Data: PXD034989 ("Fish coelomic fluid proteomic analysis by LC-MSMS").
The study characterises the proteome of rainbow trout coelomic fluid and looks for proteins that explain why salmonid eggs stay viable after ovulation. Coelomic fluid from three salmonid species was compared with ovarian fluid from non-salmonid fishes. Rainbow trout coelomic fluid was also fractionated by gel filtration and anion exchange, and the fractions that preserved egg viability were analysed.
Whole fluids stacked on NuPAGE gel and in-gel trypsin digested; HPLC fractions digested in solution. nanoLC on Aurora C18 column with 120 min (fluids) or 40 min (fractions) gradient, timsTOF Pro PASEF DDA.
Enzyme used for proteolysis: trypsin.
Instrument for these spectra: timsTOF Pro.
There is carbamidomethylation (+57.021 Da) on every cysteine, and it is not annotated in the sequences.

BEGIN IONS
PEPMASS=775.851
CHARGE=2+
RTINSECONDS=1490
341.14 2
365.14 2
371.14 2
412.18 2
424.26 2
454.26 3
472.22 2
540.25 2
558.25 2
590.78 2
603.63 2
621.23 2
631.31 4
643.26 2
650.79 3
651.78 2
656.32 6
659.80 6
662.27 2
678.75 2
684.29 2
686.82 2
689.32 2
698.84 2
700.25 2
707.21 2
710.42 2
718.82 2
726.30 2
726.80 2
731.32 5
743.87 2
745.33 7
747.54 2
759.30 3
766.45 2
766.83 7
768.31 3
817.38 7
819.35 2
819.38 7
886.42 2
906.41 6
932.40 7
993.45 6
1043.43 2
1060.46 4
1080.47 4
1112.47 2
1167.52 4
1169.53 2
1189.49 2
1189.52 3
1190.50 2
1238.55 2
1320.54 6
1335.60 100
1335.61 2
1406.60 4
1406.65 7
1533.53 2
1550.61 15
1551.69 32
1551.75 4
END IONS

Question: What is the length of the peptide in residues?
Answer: 16 residues in total.

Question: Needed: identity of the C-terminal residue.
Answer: Lysine, K.

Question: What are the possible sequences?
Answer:
- SGAPASSSSYSTSSFK, confident

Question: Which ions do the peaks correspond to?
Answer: 540.25: b7-H2O+ | 558.25: b7+ | 656.32: y6+ | 659.80: y13-NH3++ | 766.83: p-H2O++ | 819.38: y7+ | 906.41: y8+ | 993.45: y9+ | 1080.47: y10+ | 1167.52: y11+ | 1238.55: y12+ | 1335.61: y13+ | 1406.65: y14+

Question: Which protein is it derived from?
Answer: IF rod domain-containing protein (A0A8C7QN49, Oncorhynchus mykiss), residues 149 to 164 (shared; other genes: 2).

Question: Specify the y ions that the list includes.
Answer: y6, y7, y8, y9, y10, y11, y12, y13 and y14.

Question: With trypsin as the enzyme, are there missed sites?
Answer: Missed sites: 0.